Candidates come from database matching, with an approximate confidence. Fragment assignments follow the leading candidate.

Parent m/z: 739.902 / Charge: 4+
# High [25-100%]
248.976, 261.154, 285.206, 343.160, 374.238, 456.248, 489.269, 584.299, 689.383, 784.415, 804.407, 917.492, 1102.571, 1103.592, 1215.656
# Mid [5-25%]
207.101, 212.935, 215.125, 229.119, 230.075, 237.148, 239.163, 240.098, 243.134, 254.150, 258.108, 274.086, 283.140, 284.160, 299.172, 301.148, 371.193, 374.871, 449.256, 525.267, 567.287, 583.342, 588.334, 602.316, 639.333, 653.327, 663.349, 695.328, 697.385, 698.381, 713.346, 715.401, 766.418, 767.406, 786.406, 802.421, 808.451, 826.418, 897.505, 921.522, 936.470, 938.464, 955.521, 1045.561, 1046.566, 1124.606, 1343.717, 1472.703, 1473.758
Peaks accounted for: [(261.154, "y2 +NK"), (374.238, "y3 +L"), (489.269, "y4 +D"), (588.334, "y5 +V"), (689.383, "y6 +T"), (804.407, "y7 +D"), (917.492, "y8 +L"), (1045.561, "y9 +Q"), (1102.571, "y10 +G"), (1215.656, "y11 +L"), (1343.717, "y12 +Q"), (301.148, "b3 +NSV"), (602.316, "b6 +TSL"), (715.401, "b7 +L"), (802.421, "b8 +S"), (786.406, "y7-H2O"), (663.349, "y12-H2O(2+)"), (283.140, "b3-H2O"), (584.299, "b6-H2O"), (697.385, "b7-H2O"), (698.381, "b7-NH3"), (784.415, "b8-H2O"), (897.505, "b9-H2O"), (229.119, "internal DL"), (230.075, "internal ND"), (240.098, "internal EQ-H2O"), (243.134, "internal LE"), (258.108, "internal EQ"), (299.172, "internal QLG"), (343.160, "internal IND"), (371.193, "internal LEQ"), (456.248, "internal IIND"), (1046.566, "y9 iso1")]
Rank 1: NSVTSLLSIINDLLEQLGQLDTVDLNK via the M+1 peak
Conf.: leaning, 75%
Could also be: NSVTSLLSIIN(deam)DLLEQLGQLDTVDLNK - doubtful, 10%

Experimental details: Organism of origin: Homo sapiens. Experimental condition: material: lung tissue; clinical group: lung adenocarcinoma tumor; method: nanoLC-MS/MS, Q Exactive Plus, data-dependent, label-free. enzyme=trypsin. For these spectra the fragmentation method was HCD.